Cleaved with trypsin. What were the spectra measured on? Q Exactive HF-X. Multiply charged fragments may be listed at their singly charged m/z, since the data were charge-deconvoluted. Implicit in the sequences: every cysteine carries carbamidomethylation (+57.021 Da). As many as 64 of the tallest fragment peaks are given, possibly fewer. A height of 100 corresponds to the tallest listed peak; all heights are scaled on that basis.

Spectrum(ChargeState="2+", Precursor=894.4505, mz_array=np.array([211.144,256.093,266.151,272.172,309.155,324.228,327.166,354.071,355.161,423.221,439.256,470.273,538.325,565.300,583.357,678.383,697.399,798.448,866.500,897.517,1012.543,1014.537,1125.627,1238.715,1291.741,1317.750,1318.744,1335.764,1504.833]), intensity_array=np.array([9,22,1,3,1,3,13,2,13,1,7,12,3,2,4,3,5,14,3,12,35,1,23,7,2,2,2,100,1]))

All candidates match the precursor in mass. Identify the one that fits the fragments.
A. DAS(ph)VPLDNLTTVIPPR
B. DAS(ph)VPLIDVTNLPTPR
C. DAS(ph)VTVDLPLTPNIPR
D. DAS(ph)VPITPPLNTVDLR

Choice B (DAS(ph)VPLIDVTNLPTPR).

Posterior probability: 0.99
Identified fragments:
- 1335.764: y12
- 1012.543: y9
- 1125.627: y10
- 256.093: b3-H3PO4
- 798.448: y7
- 355.161: b4-H3PO4
- 470.273: y4
- 897.517: y8
- 211.144: int(PL)
- 1238.715: y11
- 439.256: int(PLID)
- 697.399: y6
- 583.357: y5
- 324.228: int(PLI)
- 272.172: y2
- 678.383: b7-H3PO4
- 538.325: int(PLIDV)
- 1318.744: y12-NH3
- 354.071: b3
- 1317.750: y12-H2O
- 565.300: b6-H3PO4